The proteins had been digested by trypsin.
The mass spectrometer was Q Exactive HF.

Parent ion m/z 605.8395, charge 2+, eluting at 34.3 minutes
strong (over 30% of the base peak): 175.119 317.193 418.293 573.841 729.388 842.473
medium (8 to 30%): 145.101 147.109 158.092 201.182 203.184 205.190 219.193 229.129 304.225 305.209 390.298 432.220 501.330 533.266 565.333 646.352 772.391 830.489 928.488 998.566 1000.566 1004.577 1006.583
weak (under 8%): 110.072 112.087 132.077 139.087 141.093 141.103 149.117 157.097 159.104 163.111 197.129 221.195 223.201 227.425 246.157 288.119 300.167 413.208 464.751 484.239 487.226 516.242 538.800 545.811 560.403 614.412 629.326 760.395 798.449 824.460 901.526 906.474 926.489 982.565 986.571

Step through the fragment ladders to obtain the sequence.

The neutral mass of the precursor (m/z 605.8395, 2+) is 1209.664 Da.

Here is the y series, read from the C-terminus and starting from water plus a proton (19.018):
y1 175.119: +156.101 = R
y2 246.157: +71.038 = A
y3 317.193: +71.036 = A
y4 432.220: +115.027 = D
y5 533.266: +101.046 = T
y6 646.352: +113.086 = L/I
From the final y ion to the full peptide (MH+): 564.32 = a gap consistent with L/I + M(+15.99), or P + Y, after taking off the terminal +304.21

From the N-terminus, the b series, with one proton (1.007) as its origin:
b1 418.293: +417.286 = L/I with the terminal +304.21
b2 565.333: +147.040 = M(+15.99)

With a calculated mass of 1209.669 Da, (itraq8)-LM(ox)ITDAAR is the matched peptide. The masses do not tell L from I, so that choice is not read from the ladders.

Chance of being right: 0.99
Ion assignments:
317.19,y3
729.39,y7-CH4SO
175.12,y1
573.84,parent-CH4SO++
418.29,b1
646.35,y6
501.33,b2-CH4SO
830.49,b5-CH4SO
158.09,y1-NH3
533.27,y5
432.22,y4
229.13,y2-NH3
390.30,a1
565.33,b2
300.17,y3-NH3
112.09,imm. R-NH3
516.24,y5-NH3
288.12,internal-TDA
629.33,y6-NH3
246.16,y2
901.53,b6-CH4SO